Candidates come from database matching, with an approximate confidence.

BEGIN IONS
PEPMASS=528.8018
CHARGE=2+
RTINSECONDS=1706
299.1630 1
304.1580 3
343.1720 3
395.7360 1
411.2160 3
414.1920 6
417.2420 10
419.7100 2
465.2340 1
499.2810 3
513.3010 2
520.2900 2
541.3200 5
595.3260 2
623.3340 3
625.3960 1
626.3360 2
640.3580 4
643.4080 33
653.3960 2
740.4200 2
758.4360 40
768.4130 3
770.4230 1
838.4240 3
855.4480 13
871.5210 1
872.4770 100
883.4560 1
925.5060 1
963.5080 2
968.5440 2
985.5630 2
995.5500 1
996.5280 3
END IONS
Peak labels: 872.4770 = y7 | 758.4360 = y6 | 643.4080 = y5 | 855.4480 = y7-NH3 | 417.2420 = y3 | 414.1920 = b4 | 640.3580 = b6 | 623.3340 = b6-NH3 | 304.1580 = y2 | 513.3010 = y4-NH3 | 520.2900 = precursor-NH3(2+) | 968.5440 = y8-NH3 | 985.5630 = y8 | 740.4200 = y6-H2O | 299.1630 = b3 | 625.3960 = y5-H2O
Peptide: AINDILIER
Assignment confidence: 0.99
Calculated mass: 1055.5975 Da | Error: -8.0 ppm | Bonds covered: 6 of 8 | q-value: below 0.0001 | Protein match: Glutamate decarboxylase (PDIGIT_LOCUS9837, A0A9W4UKU9) | Protein positions: 248-256 | Species: Periconia digitata

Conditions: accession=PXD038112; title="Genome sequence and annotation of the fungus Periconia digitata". The sample originates from Periconia digitata. Sample conditions: strain: Y3 (CNCM I-4278); material: mycelium. Proteolysis: trypsin. MS instrument: timsTOF Pro.